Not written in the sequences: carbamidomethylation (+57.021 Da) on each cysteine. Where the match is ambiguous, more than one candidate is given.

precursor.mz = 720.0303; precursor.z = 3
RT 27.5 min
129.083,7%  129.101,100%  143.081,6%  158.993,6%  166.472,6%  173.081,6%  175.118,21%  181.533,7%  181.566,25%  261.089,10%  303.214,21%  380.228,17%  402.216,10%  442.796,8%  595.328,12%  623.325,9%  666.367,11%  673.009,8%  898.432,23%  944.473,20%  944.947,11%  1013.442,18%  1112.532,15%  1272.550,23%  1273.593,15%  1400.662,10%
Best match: AAKMEVKKCVDTMAYEKR (prob. 99%)
Calculated mass: 2157.0745 Da
Share of listed intensity explained: 42%
Backbone bonds with an ion: 11 of 17
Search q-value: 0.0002
Protein: Secretoglobin family 1D member 1 (SCGB1D1, O95968)
Residues: 57-74
Species: Homo sapiens
Order taken from the database: E5-K7, V10-D11, T12-M13, Y15-E16
Matched peaks:
ion	m/z
b2	143.081
y1	175.118
int(ME)	261.089
y2	303.214
b4	402.216
y4	595.328
y5	666.367
y7	898.432
y15++	944.473
y9	1112.532
y10	1272.550
y11	1400.662

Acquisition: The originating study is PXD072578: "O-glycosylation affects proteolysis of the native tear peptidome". Biological source: Homo sapiens. Experimental condition: material: tear fluid; extract: endogenous peptides (10 kDa filtrate). Digestion protocol: none (no protease). Acquired on Orbitrap Eclipse with HCD.